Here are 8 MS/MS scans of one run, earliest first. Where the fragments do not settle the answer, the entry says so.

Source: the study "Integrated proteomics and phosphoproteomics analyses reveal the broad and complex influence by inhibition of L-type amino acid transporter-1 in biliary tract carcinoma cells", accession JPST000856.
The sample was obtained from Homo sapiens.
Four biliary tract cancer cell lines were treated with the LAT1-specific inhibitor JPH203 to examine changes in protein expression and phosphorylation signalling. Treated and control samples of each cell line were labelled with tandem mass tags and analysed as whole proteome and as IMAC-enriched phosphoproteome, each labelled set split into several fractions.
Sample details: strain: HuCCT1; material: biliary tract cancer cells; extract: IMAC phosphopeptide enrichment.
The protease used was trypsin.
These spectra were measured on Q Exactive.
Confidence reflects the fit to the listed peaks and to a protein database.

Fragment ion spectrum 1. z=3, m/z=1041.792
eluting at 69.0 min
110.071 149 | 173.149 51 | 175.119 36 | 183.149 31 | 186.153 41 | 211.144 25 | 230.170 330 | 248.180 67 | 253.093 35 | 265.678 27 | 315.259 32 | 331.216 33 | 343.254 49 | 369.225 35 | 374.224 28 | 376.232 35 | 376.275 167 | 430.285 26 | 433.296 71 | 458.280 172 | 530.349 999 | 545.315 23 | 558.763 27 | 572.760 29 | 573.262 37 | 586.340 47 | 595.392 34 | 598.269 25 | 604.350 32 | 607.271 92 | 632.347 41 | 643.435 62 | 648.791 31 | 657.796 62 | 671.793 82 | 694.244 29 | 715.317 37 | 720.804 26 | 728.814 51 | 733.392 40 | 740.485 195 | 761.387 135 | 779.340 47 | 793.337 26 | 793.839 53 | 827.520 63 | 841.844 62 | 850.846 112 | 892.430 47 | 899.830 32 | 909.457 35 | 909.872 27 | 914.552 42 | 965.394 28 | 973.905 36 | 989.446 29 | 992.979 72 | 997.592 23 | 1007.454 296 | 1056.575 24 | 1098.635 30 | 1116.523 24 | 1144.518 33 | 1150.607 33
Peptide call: (tmt)-LDSSEMDHS(ph)ENEDYTM(ox)SSPLPGK(tmt) 0.99
Peak assignments: 110.071 is immonium H, 183.149 is int PL-CO, 211.144 is int PL, 230.170 is cleaved tag, 253.093 is int DH, 265.678 is y3++, 315.259 is a1+, 343.254 is b1+, 376.275 is y1+, 430.285 is a2+, 433.296 is y2+, 458.280 is b2+, 530.349 is y3+, 545.315 is b3+, 572.760 is b8++, 573.262 is b8++ isotope, 604.350 is a4+, 607.271 is b9-H3PO4++, 632.347 is b4+, 643.435 is y4+, 671.793 is b10-H3PO4++, 728.814 is b11-H3PO4++, 733.392 is a5+, 740.485 is y5+, 761.387 is b5+, 793.337 is b12-H3PO4++, 827.520 is y6+, 850.846 is b13-H3PO4++, 892.430 is b6+, 899.830 is b13++, 914.552 is y7+, 989.446 is b7-H2O+, 997.592 is y8-CH4SO+, 1007.454 is b7+, 1098.635 is y9-CH4SO+, 1116.523 is a8+, 1144.518 is b8+

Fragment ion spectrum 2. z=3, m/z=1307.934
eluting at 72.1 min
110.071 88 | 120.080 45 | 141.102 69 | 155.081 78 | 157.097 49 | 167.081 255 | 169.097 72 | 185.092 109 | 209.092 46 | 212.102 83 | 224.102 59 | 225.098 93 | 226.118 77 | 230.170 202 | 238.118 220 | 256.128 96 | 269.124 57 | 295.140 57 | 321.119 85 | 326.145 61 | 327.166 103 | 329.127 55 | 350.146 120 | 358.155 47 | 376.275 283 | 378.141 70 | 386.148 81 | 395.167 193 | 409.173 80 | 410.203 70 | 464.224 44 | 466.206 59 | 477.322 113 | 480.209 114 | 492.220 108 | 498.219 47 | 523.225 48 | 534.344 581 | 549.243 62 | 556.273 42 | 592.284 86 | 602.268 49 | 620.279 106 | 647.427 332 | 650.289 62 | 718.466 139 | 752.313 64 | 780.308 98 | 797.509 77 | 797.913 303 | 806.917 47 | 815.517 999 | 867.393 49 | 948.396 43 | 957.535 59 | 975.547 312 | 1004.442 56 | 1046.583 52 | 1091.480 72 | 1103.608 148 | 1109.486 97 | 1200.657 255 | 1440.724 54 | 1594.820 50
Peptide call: (ac)-AEPSAATQSHSISSSSFGAEPSAPGGGGS(ph)PGAC(cam)PALGTK(tmt) 0.65; alternatively (ac)-AEPSAATQSHSIS(ph)SSSFGAEPSAPGGGGSPGAC(cam)PALGTK(tmt) 0.05
Peak assignments for the first candidate: 110.071 is immonium H, 120.080 is immonium F, 141.102 is int AP-CO, 155.081 is int PG, 157.097 is int PS-CO, 167.081 is int PS-H2O, 169.097 is int AP, 185.092 is int PS, 212.102 is int PGG, 225.098 is int SH, 226.118 is int APG, 230.170 is cleaved tag, 238.118 is int PSA-H2O, 256.128 is int PSA, 269.124 is int PGGG, 326.145 is int PGGGG, 327.166 is int PSAA, 329.127 is int AC(cam)P, 376.275 is y1+, 386.148 is int PGAC(cam), 409.173 is b4-H2O+, 410.203 is int PSAPG, 477.322 is y2+, 480.209 is b5-H2O+, 498.219 is b5+, 534.344 is y3+, 556.273 is int PSAATQ, 647.427 is y4+, 718.466 is y5+, 797.509 is y6-H2O+, 797.913 is y16-H3PO4++, 815.517 is y6+, 957.535 is y7-H2O+, 975.547 is y7+, 1004.442 is b10-H2O+, 1046.583 is y8+, 1091.480 is b11-H2O+, 1103.608 is y9+, 1109.486 is b11+, 1200.657 is y10+, 1594.820 is y16-H3PO4+

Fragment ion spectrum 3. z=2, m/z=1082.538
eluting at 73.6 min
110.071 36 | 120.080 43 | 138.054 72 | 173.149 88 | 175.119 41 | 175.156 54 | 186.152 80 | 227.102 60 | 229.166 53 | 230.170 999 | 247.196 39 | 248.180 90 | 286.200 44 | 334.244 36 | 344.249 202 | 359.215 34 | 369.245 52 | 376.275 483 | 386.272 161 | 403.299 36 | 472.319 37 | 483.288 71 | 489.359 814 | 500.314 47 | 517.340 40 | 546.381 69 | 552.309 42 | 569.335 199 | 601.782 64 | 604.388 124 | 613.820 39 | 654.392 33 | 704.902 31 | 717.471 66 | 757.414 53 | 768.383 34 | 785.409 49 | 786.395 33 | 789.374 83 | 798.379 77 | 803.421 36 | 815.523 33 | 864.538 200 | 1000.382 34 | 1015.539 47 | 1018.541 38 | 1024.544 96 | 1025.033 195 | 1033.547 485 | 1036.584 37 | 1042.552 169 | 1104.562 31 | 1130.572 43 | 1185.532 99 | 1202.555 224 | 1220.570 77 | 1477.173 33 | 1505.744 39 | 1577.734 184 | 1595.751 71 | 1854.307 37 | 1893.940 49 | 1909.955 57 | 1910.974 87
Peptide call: (tmt)-RNS(ph)SEASSGDFLDLK(tmt) 0.85; alternatively (tmt)-RNSSEAS(ph)SGDFLDLK(tmt) 0.05
Peak assignments for the first candidate: 120.080 is immonium F, 230.170 is cleaved tag, 376.275 is y1+, 386.272 is b1+, 472.319 is a2+, 483.288 is b2-NH3+, 489.359 is y2+, 500.314 is b2+, 569.335 is b3-H3PO4+, 601.782 is b10-H3PO4++, 604.388 is y3+, 717.471 is y4+, 785.409 is b5-H3PO4+, 789.374 is b13-H3PO4++, 864.538 is y5+, 1033.547 is precursor-H3PO4++, 1036.584 is y7+, 1202.555 is b10-H3PO4+, 1577.734 is b13-H3PO4+

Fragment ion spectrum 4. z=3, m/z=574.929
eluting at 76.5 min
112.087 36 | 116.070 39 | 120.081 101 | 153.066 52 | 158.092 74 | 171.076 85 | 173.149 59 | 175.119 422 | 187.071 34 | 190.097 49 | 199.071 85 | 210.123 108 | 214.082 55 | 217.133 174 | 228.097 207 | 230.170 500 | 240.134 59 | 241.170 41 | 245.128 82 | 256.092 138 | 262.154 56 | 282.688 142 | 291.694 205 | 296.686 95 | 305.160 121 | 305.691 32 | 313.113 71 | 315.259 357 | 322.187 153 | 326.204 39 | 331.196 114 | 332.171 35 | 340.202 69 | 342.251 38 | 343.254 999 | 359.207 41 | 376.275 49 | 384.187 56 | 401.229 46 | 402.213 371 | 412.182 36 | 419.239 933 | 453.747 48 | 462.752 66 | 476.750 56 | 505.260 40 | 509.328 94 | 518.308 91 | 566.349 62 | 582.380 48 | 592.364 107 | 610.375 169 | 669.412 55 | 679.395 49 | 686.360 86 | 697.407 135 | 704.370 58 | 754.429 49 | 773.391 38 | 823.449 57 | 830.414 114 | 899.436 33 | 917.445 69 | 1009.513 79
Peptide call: (tmt)-LPS(ph)TSGS(ph)EGVPFR 0.75; alternatively (tmt)-LPST(ph)SGS(ph)EGVPFR 0.20
Peak assignments for the first candidate: 112.087 is immonium R-NH3, 120.081 is immonium F, 158.092 is y1-NH3+, 175.119 is y1+, 187.071 is int EG, 210.123 is y3++, 217.133 is int PF-CO, 230.170 is cleaved tag, 245.128 is int PF, 305.160 is y2-NH3+, 315.259 is a1+, 322.187 is y2+, 343.254 is b1+, 401.229 is y3-H2O+, 402.213 is y3-NH3+, 419.239 is y3+, 509.328 is b3-H3PO4+, 518.308 is y4+, 610.375 is b4-H3PO4+, 686.360 is y6-H2O+, 697.407 is b5-H3PO4+, 704.370 is y6+, 754.429 is b6-H3PO4+, 773.391 is y7-H3PO4+, 830.414 is y8-H3PO4+, 917.445 is y9-H3PO4+

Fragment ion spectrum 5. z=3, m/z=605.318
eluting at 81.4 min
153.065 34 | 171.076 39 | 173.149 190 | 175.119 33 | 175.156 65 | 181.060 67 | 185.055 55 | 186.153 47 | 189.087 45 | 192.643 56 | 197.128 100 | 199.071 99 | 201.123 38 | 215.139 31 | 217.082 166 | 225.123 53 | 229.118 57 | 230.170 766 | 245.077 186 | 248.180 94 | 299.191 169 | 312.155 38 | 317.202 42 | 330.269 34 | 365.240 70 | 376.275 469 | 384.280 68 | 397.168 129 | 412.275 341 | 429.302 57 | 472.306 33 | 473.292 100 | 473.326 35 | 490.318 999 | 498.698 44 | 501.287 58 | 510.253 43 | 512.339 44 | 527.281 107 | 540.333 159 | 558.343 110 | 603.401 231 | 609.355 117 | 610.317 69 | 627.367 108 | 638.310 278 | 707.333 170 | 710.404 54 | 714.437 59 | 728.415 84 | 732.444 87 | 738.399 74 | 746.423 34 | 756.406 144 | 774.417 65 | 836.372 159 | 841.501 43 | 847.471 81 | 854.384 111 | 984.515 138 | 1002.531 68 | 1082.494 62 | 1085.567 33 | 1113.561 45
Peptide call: (tmt)-S(ph)LQSELDEINK(tmt) 0.99
Peak assignments: 189.087 is int SE-CO, 199.071 is int SE-H2O, 201.123 is int LD-CO, 217.082 is int SE, 229.118 is int LD, 230.170 is cleaved tag, 245.077 is int DE, 376.275 is y1+, 397.168 is b1+, 412.275 is b2-H3PO4+, 472.306 is y2-H2O+, 473.292 is y2-NH3+, 490.318 is y2+, 510.253 is b2+, 540.333 is b3-H3PO4+, 603.401 is y3+, 610.317 is a3+, 627.367 is b4-H3PO4+, 638.310 is b3+, 707.333 is b4-H2O+, 714.437 is y4-H2O+, 732.444 is y4+, 756.406 is b5-H3PO4+, 836.372 is b5-H2O+, 847.471 is y5+, 854.384 is b5+, 984.515 is b7-H3PO4+, 1082.494 is b7+, 1113.561 is b8-H3PO4+

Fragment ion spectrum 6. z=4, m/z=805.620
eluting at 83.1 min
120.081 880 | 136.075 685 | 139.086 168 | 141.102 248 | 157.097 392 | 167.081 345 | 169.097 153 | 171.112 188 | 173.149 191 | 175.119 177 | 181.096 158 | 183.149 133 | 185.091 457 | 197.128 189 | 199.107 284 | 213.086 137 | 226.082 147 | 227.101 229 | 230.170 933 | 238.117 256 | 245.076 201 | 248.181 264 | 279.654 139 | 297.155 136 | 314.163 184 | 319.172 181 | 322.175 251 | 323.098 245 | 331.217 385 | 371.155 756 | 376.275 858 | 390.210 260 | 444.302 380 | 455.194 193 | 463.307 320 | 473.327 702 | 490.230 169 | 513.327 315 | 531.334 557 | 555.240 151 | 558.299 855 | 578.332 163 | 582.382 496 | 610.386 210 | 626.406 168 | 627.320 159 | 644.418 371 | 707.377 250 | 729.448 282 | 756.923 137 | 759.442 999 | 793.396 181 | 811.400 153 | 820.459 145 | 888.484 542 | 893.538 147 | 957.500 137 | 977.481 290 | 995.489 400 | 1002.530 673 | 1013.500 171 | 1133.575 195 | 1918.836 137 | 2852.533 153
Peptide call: (tmt)-TISIDENMEPSPTGDFYPSPSS(ph)PAAGSR 0.90
Peak assignments: 120.081 is immonium F, 136.075 is immonium Y, 141.102 is int PA-CO, 157.097 is int PS-CO, 167.081 is int PS-H2O, 169.097 is int PA, 171.112 is int PT-CO, 175.119 is y1+, 181.096 is int PT-H2O, 185.091 is int PS, 199.107 is int PT, 227.101 is int EP, 230.170 is cleaved tag, 245.076 is int DE, 279.654 is y6++, 297.155 is int PAAG, 314.163 is y7-H3PO4++, 319.172 is y3+, 331.217 is b1+, 371.155 is int PTGD, 390.210 is y4+, 444.302 is b2+, 455.194 is y9++, 513.327 is b3-H2O+, 531.334 is b3+, 555.240 is int PSPTGD, 558.299 is y6+, 626.406 is b4-H2O+, 627.320 is y7-H3PO4+, 644.418 is b4+, 759.442 is b5+, 811.400 is y9-H3PO4+, 888.484 is b6+, 995.489 is y11-H3PO4+, 1002.530 is b7+, 1133.575 is b8+

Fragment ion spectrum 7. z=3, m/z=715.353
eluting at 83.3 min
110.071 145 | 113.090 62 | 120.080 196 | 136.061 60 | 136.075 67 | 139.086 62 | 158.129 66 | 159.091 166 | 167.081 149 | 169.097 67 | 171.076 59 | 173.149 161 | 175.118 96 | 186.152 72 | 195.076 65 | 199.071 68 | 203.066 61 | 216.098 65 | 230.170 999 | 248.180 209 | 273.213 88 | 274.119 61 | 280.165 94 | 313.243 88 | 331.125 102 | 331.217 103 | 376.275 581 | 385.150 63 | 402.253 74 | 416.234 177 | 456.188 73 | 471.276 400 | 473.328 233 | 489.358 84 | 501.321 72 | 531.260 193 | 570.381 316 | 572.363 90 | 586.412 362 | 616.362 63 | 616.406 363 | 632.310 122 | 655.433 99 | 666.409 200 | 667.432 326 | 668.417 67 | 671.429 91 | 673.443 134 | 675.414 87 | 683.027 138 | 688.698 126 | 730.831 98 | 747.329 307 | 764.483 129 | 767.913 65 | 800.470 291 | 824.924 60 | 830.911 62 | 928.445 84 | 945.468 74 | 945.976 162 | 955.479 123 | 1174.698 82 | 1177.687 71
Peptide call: (tmt)-ADDTDS(ph)QSWRSPLK(tmt) 0.50; alternatively (tmt)-ADDTDSQS(ph)WRSPLK(tmt) 0.30; alternatively (tmt)-ADDTDSQSWRS(ph)PLK(tmt) 0.15
Peak assignments for the first candidate: 159.091 is immonium W, 230.170 is cleaved tag, 273.213 is a1+, 376.275 is y1+, 416.234 is b2+, 489.358 is y2+, 531.260 is b3+, 586.412 is y3+, 632.310 is b4+, 655.433 is y4-H2O+, 673.443 is y4+, 730.831 is b11-H3PO4++, 747.329 is b5+

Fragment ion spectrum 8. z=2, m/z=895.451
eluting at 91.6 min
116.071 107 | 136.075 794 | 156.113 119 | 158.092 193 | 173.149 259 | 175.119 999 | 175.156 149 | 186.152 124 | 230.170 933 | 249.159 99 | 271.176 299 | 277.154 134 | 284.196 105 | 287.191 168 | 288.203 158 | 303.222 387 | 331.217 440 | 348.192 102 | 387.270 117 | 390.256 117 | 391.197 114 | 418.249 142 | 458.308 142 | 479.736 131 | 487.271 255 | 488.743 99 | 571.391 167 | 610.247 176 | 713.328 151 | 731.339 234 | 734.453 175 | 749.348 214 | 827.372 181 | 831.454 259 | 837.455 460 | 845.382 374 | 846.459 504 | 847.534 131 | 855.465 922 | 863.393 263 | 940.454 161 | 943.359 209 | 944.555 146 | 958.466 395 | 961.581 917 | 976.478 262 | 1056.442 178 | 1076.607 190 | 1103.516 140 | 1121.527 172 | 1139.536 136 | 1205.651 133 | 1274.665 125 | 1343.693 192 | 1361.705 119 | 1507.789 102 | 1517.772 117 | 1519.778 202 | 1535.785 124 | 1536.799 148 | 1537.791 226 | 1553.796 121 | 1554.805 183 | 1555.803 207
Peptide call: (tmt)-TSS(ph)EDNLYLAVLR 0.99
Peak assignments: 136.075 is immonium Y, 158.092 is y1-NH3+, 175.119 is y1+, 230.170 is cleaved tag, 249.159 is int LY-CO, 271.176 is y2-NH3+, 277.154 is int LY, 284.196 is int LAV, 288.203 is y2+, 303.222 is a1+, 331.217 is b1+, 348.192 is int YLA, 387.270 is y3+, 390.256 is a2+, 391.197 is int NLY, 418.249 is b2+, 458.308 is y4+, 487.271 is b3-H3PO4+, 571.391 is y5+, 731.339 is b5-H3PO4+, 734.453 is y6+, 845.382 is b6-H3PO4+, 846.459 is precursor-H3PO4++, 847.534 is y7+, 943.359 is b6+, 944.555 is y8-NH3+, 958.466 is b7-H3PO4+, 961.581 is y8+, 1056.442 is b7+, 1076.607 is y9+, 1121.527 is b8-H3PO4+, 1205.651 is y10+, 1274.665 is y11-H3PO4+, 1361.705 is y12-H3PO4+